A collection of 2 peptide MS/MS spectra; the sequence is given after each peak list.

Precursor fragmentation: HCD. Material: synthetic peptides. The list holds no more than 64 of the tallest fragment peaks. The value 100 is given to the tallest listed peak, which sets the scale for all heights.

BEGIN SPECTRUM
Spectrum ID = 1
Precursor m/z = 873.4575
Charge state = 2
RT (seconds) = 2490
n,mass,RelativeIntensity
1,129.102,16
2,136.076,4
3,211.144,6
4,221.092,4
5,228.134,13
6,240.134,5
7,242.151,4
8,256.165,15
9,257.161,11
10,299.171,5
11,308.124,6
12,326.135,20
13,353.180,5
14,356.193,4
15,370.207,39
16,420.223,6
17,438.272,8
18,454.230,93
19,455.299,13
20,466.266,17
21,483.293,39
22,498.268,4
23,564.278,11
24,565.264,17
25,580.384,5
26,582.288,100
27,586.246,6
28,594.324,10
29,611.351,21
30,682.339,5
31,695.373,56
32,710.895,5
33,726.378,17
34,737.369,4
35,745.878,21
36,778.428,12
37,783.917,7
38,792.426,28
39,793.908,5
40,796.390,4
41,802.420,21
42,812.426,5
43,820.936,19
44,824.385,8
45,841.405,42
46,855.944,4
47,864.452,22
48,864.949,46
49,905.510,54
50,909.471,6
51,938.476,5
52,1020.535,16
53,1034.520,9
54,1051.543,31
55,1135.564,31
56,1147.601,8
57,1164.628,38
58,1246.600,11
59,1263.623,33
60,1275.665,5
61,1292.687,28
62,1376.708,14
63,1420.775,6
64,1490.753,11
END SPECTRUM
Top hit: AAINLQDDPIIQKYGS
Probability: 0.99
Could also be: none close
Modified residues: none
Chemical formula: C77H124N20O26
Precursor mass error: +0.5 ppm
Bonds covered: 13 of 15
Residues whose order the peaks leave open: P9-I10
What each peak is: y3+ = 326.135, y4+ = 454.230, y5+ = 582.288, y6+ = 695.373, y8+ = 905.510, y9+ = 1020.535, y10+ = 1135.564, y11+ = 1263.623, y12+ = 1376.708, y13+ = 1490.753, y13++ = 745.878, y14++ = 802.420, b3+ = 256.165, b4+ = 370.207, b5+ = 483.293, b6+ = 611.351, b7+ = 726.378, b8+ = 841.405, b10+ = 1051.543, b11+ = 1164.628, b12+ = 1292.687, b13+ = 1420.775, b13++ = 710.895, b14++ = 792.426, b15++ = 820.936, y3-H2O+ = 308.124, y5-H2O+ = 564.278, y5-NH3+ = 565.264, y11-NH3+ = 1246.600, y13-NH3++ = 737.369, y14-NH3++ = 793.908, b4-NH3+ = 353.180, b5-NH3+ = 466.266, b6-NH3+ = 594.324, b8-NH3+ = 824.385, b10-NH3+ = 1034.520, b11-NH3+ = 1147.601, b12-NH3+ = 1275.665, b14-NH3++ = 783.917, b15-NH3++ = 812.426, a5+ = 455.299, parent-H2O++ = 864.452, parent-NH3++ = 864.949, internal PI = 211.144, internal YG = 221.092, internal IN = 228.134, internal LQ = 242.151, internal QK = 257.161, internal AIN = 299.171, internal NLQ = 356.193, internal QKY = 420.223, internal PIIQK = 580.384, immonium Y = 136.076

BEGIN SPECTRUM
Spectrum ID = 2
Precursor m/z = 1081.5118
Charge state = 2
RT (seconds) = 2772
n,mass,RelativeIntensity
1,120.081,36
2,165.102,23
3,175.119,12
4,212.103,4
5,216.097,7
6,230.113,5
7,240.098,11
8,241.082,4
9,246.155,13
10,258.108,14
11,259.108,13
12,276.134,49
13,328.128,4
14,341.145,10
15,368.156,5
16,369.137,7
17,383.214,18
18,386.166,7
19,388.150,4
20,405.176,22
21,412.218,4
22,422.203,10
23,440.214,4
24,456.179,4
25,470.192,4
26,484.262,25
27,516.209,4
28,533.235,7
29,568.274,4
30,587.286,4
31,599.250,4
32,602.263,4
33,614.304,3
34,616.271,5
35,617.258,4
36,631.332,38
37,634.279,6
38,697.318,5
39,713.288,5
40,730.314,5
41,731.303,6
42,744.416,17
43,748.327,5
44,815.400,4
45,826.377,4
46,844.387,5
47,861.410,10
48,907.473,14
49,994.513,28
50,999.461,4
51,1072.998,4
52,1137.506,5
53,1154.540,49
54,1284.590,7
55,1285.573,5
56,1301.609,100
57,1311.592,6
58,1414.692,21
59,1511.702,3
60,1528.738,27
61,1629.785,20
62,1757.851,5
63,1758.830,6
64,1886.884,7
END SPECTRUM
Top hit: FQEQTNIFC(cam)SYIFTHAR
Probability: 0.99
Could also be: none close
Modified residues: carbamidomethylation on C9
Chemical formula: C98H140N26O28S
Precursor mass error: +1.8 ppm
Bonds covered: 15 of 16
Residues whose order the peaks leave open: F1-Q2
What each peak is: y1+ = 175.119, y2+ = 246.155, y3+ = 383.214, y4+ = 484.262, y5+ = 631.332, y6+ = 744.416, y7+ = 907.473, y8+ = 994.513, y9+ = 1154.540, y10+ = 1301.609, y11+ = 1414.692, y12+ = 1528.738, y13+ = 1629.785, y13++ = 815.400, y14+ = 1757.851, y15+ = 1886.884, b2+ = 276.134, b3+ = 405.176, b4+ = 533.235, b5+ = 634.279, b6+ = 748.327, b7+ = 861.410, y5-NH3+ = 614.304, y9-NH3+ = 1137.506, y10-NH3+ = 1284.590, y12-NH3+ = 1511.702, y16-NH3++ = 999.461, b2-NH3+ = 259.108, b3-NH3+ = 388.150, b4-NH3+ = 516.209, b5-H2O+ = 616.271, b5-NH3+ = 617.258, b6-H2O+ = 730.314, b6-NH3+ = 731.303, b7-NH3+ = 844.387, parent-NH3++ = 1072.998, internal QT-H2O = 212.103, internal TN = 216.097, internal QT = 230.113, internal QE-H2O = 240.098, internal QE = 258.108, internal QEQ-H2O = 368.156, internal QEQ = 386.166, immonium F = 120.081